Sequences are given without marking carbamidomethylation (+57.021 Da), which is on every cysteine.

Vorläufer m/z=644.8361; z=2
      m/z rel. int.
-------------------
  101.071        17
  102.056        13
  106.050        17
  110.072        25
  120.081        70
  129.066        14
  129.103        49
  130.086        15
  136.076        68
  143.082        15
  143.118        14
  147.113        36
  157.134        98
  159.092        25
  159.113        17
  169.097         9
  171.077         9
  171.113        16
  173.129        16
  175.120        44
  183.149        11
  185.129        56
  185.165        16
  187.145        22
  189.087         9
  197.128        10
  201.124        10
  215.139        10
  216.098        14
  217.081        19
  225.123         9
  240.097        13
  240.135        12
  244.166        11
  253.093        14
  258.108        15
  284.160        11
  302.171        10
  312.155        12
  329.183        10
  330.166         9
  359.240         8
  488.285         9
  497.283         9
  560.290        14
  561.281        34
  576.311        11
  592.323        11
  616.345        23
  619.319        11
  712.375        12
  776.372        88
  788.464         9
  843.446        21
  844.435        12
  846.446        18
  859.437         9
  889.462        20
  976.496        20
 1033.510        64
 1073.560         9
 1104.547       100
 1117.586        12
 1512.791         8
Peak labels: 175.120 is y1 | 359.240 is y3 | 488.285 is y4 | 616.345 is y5 | 776.372 is y6 | 889.462 is y7 | 976.496 is y8 | 1033.510 is y9 | 1104.547 is y10 | 185.129 is b2 | 157.134 is a2 | 216.098 is AGS internal | 329.183 is IAGS internal | 101.071 is immonium Q | 102.056 is immonium E
Leading candidate: AIAGSLCQEALR
Estimated confidence: 99%
Other contenders: none found
Chemical formula: C53H93N17O18S | Precursor mass error: -2.2 ppm | Stretches of unproven order: A1-I2, A10-L11

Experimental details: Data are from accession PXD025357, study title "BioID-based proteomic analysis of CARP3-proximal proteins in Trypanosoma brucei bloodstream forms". Organism(s): Trypanosoma brucei. Sample conditions: material: cells; time: bloodstream form. Proteins were cut into peptides with trypsin. MS used: Q Exactive. Where isotope peaks gave a fragment's charge, it was converted to its singly charged m/z.